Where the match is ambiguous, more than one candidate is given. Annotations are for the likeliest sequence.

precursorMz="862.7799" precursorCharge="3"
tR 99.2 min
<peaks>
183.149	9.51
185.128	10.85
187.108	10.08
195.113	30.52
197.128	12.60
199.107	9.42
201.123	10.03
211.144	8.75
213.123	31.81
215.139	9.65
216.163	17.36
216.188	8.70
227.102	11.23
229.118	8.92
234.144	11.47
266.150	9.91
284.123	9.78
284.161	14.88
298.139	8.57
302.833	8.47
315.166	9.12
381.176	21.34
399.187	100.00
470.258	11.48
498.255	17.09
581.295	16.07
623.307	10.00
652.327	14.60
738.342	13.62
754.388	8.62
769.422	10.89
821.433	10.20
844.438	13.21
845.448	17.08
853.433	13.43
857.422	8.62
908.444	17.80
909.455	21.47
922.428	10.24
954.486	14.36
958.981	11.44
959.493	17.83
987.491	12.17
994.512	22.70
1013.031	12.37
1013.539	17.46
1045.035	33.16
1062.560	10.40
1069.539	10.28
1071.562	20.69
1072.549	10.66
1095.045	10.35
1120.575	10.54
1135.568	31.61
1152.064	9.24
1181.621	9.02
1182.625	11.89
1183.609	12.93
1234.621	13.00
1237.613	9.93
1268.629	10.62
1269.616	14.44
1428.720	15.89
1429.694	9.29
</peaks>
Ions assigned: 399.19: b4, 1045.04: y20++, 213.12: b2, 1135.57: y11, 195.11: b2-H2O, 994.51: y19++, 909.46: y17++, 381.18: b4-H2O, 1071.56: y11-CH4SO, 908.44: y8, 1013.54: y20-CH4SO++ M+1, 498.26: b5, 581.30: b6-H2O, 1428.72: y14, 284.16: b3, 652.33: b7-H2O, 738.34: y6, 844.44: y8-CH4SO, 1234.62: y12, 1013.03: y20-CH4SO++, 470.26: a5, 234.14: y2, 958.98: y18++, 769.42: b8, 185.13: a2, 201.12: VT internal, 623.31: y5, 266.15: b3-H2O, 1152.06: y22++, 229.12: VE internal
Candidate peptides: {"[+42.0106]-LGADVTAVEFLGHVGGIGIDM[+15.9949]EISK": "highly likely"}
Modified residues: acetylation on the N-terminus and oxidation on M21 | Precursor error: +5.1 ppm | Explained intensity: 61% | Organism: Mus musculus | Neutral mass: 2585.318 Da | Residues the ladder does not order: L1-G2, E9-L11, G12-H13, G15-I17, G18-I19, M21-I23, S24-K25

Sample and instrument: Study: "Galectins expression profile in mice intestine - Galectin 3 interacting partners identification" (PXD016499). The analysed material came from Mus musculus. The sample: strain: C57BL/6; material: jejunum enterocytes. enzyme=trypsin. Fragmentation | HCD.